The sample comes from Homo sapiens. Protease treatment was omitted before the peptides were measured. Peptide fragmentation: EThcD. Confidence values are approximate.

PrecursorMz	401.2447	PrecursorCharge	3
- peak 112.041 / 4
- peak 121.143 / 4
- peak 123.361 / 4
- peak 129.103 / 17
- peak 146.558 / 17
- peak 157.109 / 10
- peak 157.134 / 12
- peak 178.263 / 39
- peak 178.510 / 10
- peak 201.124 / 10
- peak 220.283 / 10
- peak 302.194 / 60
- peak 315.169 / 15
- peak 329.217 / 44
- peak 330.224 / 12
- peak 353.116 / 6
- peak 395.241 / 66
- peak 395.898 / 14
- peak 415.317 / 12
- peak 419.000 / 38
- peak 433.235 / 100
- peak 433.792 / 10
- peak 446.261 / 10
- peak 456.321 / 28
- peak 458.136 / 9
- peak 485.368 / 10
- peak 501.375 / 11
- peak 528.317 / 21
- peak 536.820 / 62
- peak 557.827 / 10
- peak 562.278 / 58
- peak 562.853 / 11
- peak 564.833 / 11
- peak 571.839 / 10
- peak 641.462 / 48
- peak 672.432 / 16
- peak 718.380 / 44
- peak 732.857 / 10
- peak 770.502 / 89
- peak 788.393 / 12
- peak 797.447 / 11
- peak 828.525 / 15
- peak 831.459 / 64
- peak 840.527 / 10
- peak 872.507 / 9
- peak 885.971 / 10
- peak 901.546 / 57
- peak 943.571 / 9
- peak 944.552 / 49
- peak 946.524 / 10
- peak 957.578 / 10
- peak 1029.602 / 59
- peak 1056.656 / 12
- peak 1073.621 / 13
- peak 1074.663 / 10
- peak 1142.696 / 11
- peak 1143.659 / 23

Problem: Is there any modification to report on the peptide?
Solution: No modifications to list.

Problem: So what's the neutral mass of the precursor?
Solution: 1200.712 Da, obtained as 3 × (m/z − 1.00728).

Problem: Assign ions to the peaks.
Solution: 501.375 y4, 641.462 z5, 770.502 z6, 901.546 z7, 1029.602 z8, 528.317 b8 2+, 302.194 c2, 433.235 c3, 562.278 c4, 718.380 c5, 831.459 c6, 944.552 c7, 536.820 c8 2+, 129.103 y1-H2O, 395.241 prec-H2O 3+

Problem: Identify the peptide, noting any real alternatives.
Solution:
1) RQMERILKK, high

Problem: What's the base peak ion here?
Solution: m/z 433.235 = c3; the first 3 residues (RQM), charge 1+.

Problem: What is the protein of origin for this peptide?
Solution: Protein FAM32A (FAM32A, Q9Y421), residues 72 to 80.

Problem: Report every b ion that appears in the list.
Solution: b8.

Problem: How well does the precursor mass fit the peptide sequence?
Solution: The theoretical m/z is 401.2448, which gives an error of -0.2 ppm.